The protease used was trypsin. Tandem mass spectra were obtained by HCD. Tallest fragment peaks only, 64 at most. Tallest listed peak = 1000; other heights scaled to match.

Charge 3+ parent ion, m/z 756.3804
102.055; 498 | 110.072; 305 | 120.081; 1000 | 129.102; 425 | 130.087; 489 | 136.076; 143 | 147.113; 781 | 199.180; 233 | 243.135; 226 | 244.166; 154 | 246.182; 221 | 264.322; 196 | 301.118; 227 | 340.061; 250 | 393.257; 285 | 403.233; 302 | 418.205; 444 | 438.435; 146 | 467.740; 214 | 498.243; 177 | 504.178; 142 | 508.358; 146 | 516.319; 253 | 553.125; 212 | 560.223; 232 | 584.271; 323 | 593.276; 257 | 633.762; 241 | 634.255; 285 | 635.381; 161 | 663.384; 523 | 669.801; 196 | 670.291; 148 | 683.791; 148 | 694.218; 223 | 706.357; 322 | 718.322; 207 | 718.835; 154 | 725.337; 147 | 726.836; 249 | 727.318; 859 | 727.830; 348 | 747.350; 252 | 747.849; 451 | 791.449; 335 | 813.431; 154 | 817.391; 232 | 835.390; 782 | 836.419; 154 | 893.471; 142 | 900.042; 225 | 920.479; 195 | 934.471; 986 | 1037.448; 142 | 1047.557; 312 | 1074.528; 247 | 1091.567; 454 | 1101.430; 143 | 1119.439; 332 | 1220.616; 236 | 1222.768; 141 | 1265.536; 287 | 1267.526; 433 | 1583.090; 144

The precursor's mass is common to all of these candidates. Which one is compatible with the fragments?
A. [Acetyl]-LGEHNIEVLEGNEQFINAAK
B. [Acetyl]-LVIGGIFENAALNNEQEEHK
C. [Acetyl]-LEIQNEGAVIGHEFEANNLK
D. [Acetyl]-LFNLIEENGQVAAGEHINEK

It's A: [Acetyl]-LGEHNIEVLEGNEQFINAAK.

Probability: 99%
Peak labels: y1 147.11, y4 403.23, y5 516.32, y6 663.38, y7 791.45, y8 920.48, y10 1091.57, y11 1220.62, b5 593.28, b6 706.36, b7 835.39, b7++ 418.21, b8 934.47, b8++ 467.74, b9 1047.56, y1-H2O 129.10, y1-NH3 130.09, y10-NH3 1074.53, b7-H2O 817.39, int IE 243.14, int EGN 301.12, immonium E 102.06, immonium H 110.07, immonium F 120.08